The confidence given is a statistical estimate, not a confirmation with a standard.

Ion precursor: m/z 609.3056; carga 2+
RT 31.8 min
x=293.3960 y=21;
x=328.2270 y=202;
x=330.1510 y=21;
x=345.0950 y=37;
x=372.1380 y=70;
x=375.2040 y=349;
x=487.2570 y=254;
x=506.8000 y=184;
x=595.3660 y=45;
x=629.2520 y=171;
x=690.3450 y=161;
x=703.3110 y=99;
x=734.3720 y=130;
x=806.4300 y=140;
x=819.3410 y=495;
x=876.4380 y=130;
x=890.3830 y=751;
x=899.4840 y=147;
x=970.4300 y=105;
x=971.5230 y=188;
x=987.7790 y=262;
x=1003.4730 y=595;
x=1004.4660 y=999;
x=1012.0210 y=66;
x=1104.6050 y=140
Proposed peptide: TILADVDDEAR [probable, 90%]
Modified residues: none | Precursor mass error: +2.5 ppm | Intensity explained: 42% | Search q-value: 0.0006 | From protein: Uncharacterized protein (CHLRE_11g467701v5, A0A2K3D7R6) | Protein positions: 214-224 | Organism: Chlamydomonas reinhardtii | Measured neutral mass: 1216.597 Da
Peak identities: y3 at 375.2040 | y7 at 819.3410 | y8 at 890.3830 | y9 at 1003.4730 | b3 at 328.2270

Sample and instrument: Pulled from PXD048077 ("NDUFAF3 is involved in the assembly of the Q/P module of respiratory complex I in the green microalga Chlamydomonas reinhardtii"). The biological source of the sample is Chlamydomonas reinhardtii. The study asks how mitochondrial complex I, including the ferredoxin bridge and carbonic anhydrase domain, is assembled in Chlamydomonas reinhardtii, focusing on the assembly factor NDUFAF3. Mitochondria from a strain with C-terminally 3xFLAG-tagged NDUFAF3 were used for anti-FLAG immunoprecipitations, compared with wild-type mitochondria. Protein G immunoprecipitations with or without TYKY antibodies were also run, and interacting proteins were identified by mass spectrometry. Sample conditions: material: purified mitochondria; extract: immunoprecipitation eluate. Enzyme: trypsin. Recorded on Q Exactive.